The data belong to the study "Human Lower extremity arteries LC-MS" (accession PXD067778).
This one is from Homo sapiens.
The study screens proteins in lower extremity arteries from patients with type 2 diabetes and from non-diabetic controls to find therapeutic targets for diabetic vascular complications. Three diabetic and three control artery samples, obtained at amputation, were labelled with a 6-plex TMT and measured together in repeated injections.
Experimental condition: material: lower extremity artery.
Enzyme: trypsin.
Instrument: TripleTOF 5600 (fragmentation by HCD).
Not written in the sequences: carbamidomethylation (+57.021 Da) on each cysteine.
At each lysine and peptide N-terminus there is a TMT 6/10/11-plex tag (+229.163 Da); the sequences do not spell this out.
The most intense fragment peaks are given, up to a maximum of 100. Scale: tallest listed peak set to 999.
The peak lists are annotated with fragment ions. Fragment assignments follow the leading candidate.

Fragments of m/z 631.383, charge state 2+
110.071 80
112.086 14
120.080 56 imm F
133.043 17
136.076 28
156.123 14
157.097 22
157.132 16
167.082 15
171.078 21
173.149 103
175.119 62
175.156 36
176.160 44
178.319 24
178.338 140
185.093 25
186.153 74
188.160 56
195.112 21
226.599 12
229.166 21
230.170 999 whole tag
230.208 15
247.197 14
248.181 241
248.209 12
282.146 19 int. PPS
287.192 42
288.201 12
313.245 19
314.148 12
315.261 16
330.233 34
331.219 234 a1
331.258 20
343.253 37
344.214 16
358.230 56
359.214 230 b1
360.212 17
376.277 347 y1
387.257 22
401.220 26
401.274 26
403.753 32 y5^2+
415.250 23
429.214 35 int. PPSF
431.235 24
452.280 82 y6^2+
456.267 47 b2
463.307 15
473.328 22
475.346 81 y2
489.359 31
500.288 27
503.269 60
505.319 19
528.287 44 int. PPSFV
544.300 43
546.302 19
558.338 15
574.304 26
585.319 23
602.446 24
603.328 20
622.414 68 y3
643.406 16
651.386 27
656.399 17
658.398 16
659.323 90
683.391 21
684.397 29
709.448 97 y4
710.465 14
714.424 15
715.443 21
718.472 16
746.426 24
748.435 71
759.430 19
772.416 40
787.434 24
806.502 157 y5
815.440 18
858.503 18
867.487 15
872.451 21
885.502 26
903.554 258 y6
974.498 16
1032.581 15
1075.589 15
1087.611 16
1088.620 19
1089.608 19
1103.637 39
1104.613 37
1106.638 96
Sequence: EPPSFVK (firm)
Modifications: only the fixed ones
Elemental formula: C54[13C]8H98N10[15N]2O15
Calculated mass: 1260.7484 Da
Bond coverage: 6 of 6
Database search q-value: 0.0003